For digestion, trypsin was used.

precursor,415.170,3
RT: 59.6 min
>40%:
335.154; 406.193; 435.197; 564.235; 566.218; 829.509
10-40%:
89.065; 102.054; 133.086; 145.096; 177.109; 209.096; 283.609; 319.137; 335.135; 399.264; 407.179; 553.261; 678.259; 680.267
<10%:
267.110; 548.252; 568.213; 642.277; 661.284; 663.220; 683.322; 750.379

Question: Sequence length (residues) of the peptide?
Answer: The peptide has 10 residues.

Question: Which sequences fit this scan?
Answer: HAPEENC[+57.0215]AC[+57.0215]R
How sure: high

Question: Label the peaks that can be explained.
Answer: 335.15 y2 | 406.19 y3 | 566.22 y4 | 283.61 y4^2 | 680.27 y5 | 435.20 b4 | 564.24 b5 | 209.10 b4-H2O^2 | 102.05 immonium E

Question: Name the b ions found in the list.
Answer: b4 and b5.

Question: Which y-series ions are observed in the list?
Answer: y2, y3, y4 and y5.

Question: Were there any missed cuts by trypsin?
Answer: Count: 0.

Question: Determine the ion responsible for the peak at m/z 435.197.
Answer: m/z 435.197 is due to b4, that is, the first 4 residues (HAPE), charge 1+.